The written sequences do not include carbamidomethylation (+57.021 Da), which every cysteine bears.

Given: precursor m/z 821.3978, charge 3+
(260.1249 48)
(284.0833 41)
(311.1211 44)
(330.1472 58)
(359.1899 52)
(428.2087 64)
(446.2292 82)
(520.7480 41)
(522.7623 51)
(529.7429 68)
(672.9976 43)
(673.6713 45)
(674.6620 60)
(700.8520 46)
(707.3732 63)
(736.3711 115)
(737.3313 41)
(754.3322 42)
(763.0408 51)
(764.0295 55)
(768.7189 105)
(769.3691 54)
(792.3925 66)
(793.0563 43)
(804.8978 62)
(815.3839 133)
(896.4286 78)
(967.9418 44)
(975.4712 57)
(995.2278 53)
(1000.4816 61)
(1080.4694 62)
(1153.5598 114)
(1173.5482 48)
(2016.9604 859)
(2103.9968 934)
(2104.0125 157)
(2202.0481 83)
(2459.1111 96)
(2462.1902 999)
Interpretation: SATVSPQPSHHSLSAGPDLTESEK
Confidence: 0.60
Competing matches: none
Neutral mass: 2461.172 Da
Matched peaks: b3 (260.1249), b4 (359.1899), b5-H2O (428.2087), b5 (446.2292), y23 3+ (792.3925), precursor-H2O 3+ (815.3839), y17 2+ (896.4286), y9 (975.4712), y19-NH3 2+ (1000.4816), y19 (2016.9604), y20 (2103.9968), precursor (2462.1902)

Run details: Sample source (organism): Mus musculus. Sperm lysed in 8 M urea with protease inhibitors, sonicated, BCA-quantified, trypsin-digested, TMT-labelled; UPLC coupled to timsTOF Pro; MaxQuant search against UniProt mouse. Sample details: material: sperm from caudal epididymis; time: 8 weeks old; multiplexed genotypes: Tmem232 knockout and wild type. Digestion protease: trypsin. The instrument used was timsTOF Pro. Where isotope peaks gave a fragment's charge, it was converted to its singly charged m/z.